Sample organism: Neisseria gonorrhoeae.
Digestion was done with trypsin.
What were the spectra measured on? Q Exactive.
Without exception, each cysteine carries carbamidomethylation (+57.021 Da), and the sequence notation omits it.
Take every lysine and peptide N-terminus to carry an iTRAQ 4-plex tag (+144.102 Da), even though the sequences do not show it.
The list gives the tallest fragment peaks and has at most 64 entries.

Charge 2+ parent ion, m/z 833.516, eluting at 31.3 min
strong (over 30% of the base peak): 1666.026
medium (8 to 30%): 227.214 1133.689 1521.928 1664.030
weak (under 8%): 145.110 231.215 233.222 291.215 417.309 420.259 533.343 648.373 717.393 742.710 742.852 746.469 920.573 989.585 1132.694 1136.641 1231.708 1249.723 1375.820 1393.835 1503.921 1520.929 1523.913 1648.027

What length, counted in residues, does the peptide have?
Residues: 9.

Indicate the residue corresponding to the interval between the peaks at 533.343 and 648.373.
Observed difference: 115.030. Matching residue: aspartate (D). Residue mass: 115.027.

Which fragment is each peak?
[(291.22, "y1+"), (420.26, "y2+"), (533.34, "y3+"), (648.37, "y4+"), (920.57, "y5+"), (1136.64, "y7+"), (1249.72, "y8+"), (417.31, "b1+"), (746.47, "b4+"), (1133.69, "b6+"), (1375.82, "b8+"), (1231.71, "y8-H2O+"), (1666.03, "parent+"), (145.11, "whole tag")]

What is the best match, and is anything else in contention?
KLSEKDLEK
Probability correct: 99%
Could also be: none found

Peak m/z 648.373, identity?
The ion at m/z 648.373 is y4+, corresponding to the last 4 residues (DLEK), charge 1+.